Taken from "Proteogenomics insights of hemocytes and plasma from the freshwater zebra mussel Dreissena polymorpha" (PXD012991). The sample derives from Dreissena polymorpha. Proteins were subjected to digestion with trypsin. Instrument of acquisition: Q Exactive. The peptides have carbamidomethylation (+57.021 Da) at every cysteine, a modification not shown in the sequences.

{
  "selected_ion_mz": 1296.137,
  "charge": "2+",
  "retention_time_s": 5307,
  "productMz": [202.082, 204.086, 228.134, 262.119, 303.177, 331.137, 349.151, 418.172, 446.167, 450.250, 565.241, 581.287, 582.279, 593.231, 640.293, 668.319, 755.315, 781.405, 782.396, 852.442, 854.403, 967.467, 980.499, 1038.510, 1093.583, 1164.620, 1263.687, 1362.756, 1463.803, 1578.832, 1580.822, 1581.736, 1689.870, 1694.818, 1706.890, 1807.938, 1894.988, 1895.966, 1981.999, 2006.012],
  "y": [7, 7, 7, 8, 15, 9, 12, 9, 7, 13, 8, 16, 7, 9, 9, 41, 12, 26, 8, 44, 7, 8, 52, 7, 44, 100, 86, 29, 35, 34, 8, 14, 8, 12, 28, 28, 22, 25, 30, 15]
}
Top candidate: NSFGGFSSTQDTVVALQALSMFGAR, 99%
Mods: none
Calculated monoisotopic mass: 2590.2486 Da
Bond coverage: 18 of 24
Measured neutral mass: 2590.259 Da
Stretches of unproven order: N1-S2, G4-F6, G23-R25
Explained peaks: 202.082 b2; 262.119 int FGG; 303.177 y3; 331.137 b3-H2O; 349.151 b3; 446.167 b5-NH3; 450.250 y4; 581.287 y5; 593.231 b6-NH3; 668.319 y6; 781.405 y7; 852.442 y8; 980.499 y9; 1093.583 y10; 1164.620 y11; 1263.687 y12; 1362.756 y13; 1463.803 y14; 1578.832 y15; 1689.870 y16-NH3; 1706.890 y16; 1807.938 y17; 1981.999 y19